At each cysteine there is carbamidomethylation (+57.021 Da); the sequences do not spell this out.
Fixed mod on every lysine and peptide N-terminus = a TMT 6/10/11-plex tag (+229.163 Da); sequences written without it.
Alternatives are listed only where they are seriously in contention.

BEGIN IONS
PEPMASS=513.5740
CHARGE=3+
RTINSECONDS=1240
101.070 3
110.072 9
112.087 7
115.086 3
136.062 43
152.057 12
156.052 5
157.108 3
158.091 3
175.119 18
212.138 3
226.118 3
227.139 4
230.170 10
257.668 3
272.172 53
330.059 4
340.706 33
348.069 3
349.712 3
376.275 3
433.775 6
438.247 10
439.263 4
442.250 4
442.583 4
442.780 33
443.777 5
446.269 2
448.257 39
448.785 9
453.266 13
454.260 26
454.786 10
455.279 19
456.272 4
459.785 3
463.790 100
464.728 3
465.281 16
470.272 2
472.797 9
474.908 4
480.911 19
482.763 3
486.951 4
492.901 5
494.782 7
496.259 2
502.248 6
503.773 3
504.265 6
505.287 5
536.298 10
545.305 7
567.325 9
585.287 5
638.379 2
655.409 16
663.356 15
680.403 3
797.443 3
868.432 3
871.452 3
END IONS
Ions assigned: 175.119 (y_1) | 272.172 (y_2) | 257.668 (b_2(2+)) | 502.248 (b_6(2+)) | 157.108 (y_1-18) | 158.091 (y_1-17) | 438.247 (y_4-98) | 663.356 (y_6-98) | 680.403 (b_4-98) | 340.706 (b_4-98(2+)) | 453.266 (b_6-98(2+)) | 585.287 (b_8-98(2+)) | 480.911 (precursor-98(3+)) | 101.070 (Imm-Q) | 112.087 (Imm-R-17) | 230.170 (whole tag)
Likeliest peptide: RQPS(+79.97)PQPS(+79.97)PR (secure)
Formula: C56[13C]4H102N19[15N]O23P2 | Precursor error: -0.3 ppm | Explained intensity: 30% | Bond coverage: 4 of 9 | Residues whose order the peaks leave open: R1-Q2, P3-Q6, P7-S8

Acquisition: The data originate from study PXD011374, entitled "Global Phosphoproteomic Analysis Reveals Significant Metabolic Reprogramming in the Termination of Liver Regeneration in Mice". Species sampled: Mus musculus. The study maps protein phosphorylation in mouse liver at day 5 after partial hepatectomy, the termination phase of liver regeneration. It compares this with control liver. Samples were TMT-labelled and pooled, fractionated by high-pH reverse-phase chromatography, and phosphopeptides were enriched before LC-MS/MS. Conditions of this sample: material: liver; extract: phosphopeptides (IMAC enrichment). The peptides come from proteins digested with trypsin. MS instrument: Q Exactive Plus | fragmentation: HCD.